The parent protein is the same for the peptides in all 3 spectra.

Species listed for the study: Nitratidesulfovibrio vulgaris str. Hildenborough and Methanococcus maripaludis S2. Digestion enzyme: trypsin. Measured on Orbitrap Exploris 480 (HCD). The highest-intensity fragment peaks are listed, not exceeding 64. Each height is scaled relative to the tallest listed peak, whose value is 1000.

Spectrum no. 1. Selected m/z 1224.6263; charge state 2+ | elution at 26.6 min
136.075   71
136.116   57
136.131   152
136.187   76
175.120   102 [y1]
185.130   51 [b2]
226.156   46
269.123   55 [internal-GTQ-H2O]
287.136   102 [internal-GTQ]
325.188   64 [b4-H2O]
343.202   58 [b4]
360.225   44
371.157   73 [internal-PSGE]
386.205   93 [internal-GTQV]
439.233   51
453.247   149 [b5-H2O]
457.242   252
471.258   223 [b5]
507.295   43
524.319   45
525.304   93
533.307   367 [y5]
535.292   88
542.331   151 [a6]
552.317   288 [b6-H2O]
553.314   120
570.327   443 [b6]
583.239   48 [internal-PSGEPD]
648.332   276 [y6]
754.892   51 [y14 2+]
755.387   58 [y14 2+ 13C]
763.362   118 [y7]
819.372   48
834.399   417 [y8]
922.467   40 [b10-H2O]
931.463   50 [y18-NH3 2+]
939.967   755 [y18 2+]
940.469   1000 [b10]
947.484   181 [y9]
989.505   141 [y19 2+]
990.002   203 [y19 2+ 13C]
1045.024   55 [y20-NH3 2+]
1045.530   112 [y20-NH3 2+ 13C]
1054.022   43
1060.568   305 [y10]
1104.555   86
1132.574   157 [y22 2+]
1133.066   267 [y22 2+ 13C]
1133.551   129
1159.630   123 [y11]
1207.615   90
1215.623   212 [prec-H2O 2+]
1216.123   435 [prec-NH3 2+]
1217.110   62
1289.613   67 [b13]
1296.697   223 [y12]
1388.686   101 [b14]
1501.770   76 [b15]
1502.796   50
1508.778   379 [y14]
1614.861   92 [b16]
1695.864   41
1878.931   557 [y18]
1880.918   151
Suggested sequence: AIGTQVPSGEPDHVLIADDSASIR
P(correct): 99%

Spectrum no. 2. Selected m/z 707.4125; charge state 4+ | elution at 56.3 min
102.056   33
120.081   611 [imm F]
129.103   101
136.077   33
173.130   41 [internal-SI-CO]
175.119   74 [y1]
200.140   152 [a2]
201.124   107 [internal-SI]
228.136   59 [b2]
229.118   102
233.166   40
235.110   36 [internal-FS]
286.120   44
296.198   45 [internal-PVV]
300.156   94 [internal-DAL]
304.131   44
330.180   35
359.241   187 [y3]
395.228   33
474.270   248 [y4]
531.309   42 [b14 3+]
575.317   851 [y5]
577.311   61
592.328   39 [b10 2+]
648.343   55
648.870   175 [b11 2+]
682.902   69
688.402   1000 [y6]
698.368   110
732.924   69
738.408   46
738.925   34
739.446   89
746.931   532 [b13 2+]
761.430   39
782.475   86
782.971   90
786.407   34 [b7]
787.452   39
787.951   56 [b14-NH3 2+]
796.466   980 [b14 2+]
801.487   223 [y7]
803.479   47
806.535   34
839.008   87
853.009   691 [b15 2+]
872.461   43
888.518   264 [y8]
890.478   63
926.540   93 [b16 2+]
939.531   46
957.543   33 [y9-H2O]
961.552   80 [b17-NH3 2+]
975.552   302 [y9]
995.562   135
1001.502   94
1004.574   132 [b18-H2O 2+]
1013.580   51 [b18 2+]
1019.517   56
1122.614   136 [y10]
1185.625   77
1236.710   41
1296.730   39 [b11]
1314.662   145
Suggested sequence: NIKDDSILQRLPVVLFSSLITDALR
P(correct): 99%

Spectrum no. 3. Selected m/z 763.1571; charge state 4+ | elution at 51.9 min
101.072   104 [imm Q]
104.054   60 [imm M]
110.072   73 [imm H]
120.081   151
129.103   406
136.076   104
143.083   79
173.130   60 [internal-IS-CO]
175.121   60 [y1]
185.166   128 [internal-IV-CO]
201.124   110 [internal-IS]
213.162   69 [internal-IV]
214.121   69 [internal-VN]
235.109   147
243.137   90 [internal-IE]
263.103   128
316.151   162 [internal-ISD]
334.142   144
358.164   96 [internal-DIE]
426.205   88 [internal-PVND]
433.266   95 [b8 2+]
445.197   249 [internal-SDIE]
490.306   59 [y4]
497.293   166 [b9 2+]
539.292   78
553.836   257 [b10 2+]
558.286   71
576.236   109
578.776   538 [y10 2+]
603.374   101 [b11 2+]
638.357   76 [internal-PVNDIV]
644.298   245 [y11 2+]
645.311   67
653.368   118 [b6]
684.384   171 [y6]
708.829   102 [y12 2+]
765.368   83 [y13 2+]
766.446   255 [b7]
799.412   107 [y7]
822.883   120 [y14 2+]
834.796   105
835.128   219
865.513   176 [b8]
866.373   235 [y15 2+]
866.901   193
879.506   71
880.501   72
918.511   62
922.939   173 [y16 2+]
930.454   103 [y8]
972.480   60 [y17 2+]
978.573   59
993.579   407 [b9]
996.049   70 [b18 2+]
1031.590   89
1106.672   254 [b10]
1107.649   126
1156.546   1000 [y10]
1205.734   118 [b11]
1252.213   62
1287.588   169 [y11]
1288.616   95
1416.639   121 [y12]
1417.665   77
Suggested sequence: KVPVNDIVQLVISDIEMPEMDGHTLTR
P(correct): 99%

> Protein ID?
Chemotaxis protein CheV (cheV-3, Q72DD7, Nitratidesulfovibrio vulgaris).

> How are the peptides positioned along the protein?
AIGTQVPSGEPDHVLIADDSASIR (174-197), KVPVNDIVQLVISDIEMPEMDGHTLTR (235-261), NIKDDSILQRLPVVLFSSLITDALR (262-286).

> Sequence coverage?
24% (76 of 320 residues).